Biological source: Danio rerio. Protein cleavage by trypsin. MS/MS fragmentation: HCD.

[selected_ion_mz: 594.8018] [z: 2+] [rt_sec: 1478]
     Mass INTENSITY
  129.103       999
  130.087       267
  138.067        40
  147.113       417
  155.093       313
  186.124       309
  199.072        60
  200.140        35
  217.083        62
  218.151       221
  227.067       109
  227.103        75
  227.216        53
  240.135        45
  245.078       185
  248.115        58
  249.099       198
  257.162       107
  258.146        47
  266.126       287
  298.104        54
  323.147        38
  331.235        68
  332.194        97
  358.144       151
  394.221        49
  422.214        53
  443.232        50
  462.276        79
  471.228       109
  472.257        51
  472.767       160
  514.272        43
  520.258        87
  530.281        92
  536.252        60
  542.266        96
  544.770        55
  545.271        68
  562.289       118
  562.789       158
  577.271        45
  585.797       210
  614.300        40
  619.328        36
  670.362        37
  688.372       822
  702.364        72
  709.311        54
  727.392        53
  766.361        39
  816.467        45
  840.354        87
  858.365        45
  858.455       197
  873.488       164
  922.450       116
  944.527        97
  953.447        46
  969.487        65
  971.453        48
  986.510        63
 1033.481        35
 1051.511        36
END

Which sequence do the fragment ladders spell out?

For the precursor at m/z 594.8018 in charge state 2+, the neutral mass is 1187.589 Da.

y ions, from the C-terminus, starting at water plus a proton (19.018):
y1 147.113: +128.095 = K
y2 218.151: +71.038 = A
y3 331.235: +113.084 = L/I
y4 462.276: +131.041 = M
y6 688.372: +226.096 = tentatively E + P, order unknown
y7 816.467: +128.095 = K
y8 873.488: +57.021 = G
y9 944.527: +71.039 = A
Step from the final y ion to the whole peptide (MH+): 244.07 = tentatively D + E, or M(+15.99) + P, order unknown

b ions, from the N-terminus, starting at a proton (1.007):
b2 245.078: +244.071 = tentatively D + E, or M(+15.99) + P, order unknown
b? 858.365: +613.287 = a gap that this step does not resolve
b? 971.453: +113.088 = L/I
What remains between the final b ion and the whole peptide (MH+, less water)? 199.13 = tentatively A + K, order unknown

Result: [244.071]AGK[226.096]MLAK, incomplete where a mass is shown. L = Leu or Ile.

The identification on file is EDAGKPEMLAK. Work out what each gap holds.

Gap 244.071 -> ED (244.070)
Gap 226.096 -> PE (226.095)
Peptide mass: 1187.586 Da (calculated).

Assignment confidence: confident
Explained peaks:
| m/z | ion |
|---|---|
| 147.113 | y1 |
| 218.151 | y2 |
| 331.235 | y3 |
| 462.276 | y4 |
| 688.372 | y6 |
| 816.467 | y7 |
| 873.488 | y8 |
| 944.527 | y9 |
| 472.767 | y9(2+) |
| 530.281 | y10(2+) |
| 245.078 | b2 |
| 858.365 | b8 |
| 971.453 | b9 |
| 129.103 | y1-18 |
| 130.087 | y1-17 |
| 200.140 | y2-18 |
| 670.362 | y6-18 |
| 227.067 | b2-18 |
| 298.104 | b3-18 |
| 709.311 | b7-18 |
| 840.354 | b8-18 |
| 953.447 | b9-18 |
| 217.083 | a2 |
| 585.797 | p-18(2+) |
| 186.124 | int. GK |
| 227.103 | int. PE |
| 257.162 | int. AGK |
| 358.144 | int. PEM |
| 471.228 | int. PEML |
| 542.266 | int. PEMLA |